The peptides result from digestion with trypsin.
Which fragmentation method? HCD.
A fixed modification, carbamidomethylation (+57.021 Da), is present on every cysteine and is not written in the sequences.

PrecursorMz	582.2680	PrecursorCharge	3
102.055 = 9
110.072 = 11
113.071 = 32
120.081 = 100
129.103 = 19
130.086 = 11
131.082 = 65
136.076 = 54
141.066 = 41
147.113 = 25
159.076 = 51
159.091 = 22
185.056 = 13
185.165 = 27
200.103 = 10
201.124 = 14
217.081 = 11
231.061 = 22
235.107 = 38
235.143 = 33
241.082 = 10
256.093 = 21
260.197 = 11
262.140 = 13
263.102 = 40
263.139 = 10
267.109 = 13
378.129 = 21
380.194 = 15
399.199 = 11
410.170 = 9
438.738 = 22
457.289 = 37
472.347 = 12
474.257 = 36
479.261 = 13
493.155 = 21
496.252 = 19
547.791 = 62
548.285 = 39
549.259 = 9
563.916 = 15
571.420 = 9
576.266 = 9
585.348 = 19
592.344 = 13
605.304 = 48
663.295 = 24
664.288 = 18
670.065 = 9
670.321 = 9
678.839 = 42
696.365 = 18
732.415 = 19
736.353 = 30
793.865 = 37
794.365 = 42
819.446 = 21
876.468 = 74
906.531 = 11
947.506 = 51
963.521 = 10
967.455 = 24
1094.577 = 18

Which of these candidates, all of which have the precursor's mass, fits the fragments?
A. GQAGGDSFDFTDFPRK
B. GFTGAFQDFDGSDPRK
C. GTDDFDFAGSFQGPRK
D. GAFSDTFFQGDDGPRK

Candidate C. Compare the matched b and y ions: 1 for A, 1 for B, 16 for C and 2 for D.

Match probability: 99%
Annotated peaks:
| m/z | ion |
|---|---|
| 147.113 | y1 |
| 457.289 | y4 |
| 585.348 | y5 |
| 732.415 | y6 |
| 819.446 | y7 |
| 876.468 | y8 |
| 438.738 | y8++ |
| 947.506 | y9 |
| 474.257 | y9++ |
| 1094.577 | y10 |
| 547.791 | y10++ |
| 605.304 | y11++ |
| 678.839 | y12++ |
| 736.353 | y13++ |
| 793.865 | y14++ |
| 159.076 | b2 |
| 129.103 | y1-H2O |
| 130.086 | y1-NH3 |
| 670.321 | y12-NH3++ |
| 141.066 | b2-H2O |
| 256.093 | b3-H2O |
| 131.082 | a2 |
| 576.266 | prec-H2O+++ |
| 217.081 | internal-TD |
| 231.061 | internal-DD |
| 235.107 | internal-SF |
| 263.102 | internal-DF |
| 378.129 | internal-DDF |
| 410.170 | internal-FDF |
| 493.155 | internal-DDFD |
| 120.081 | F immonium |
| 794.365 | y14++ M+1 |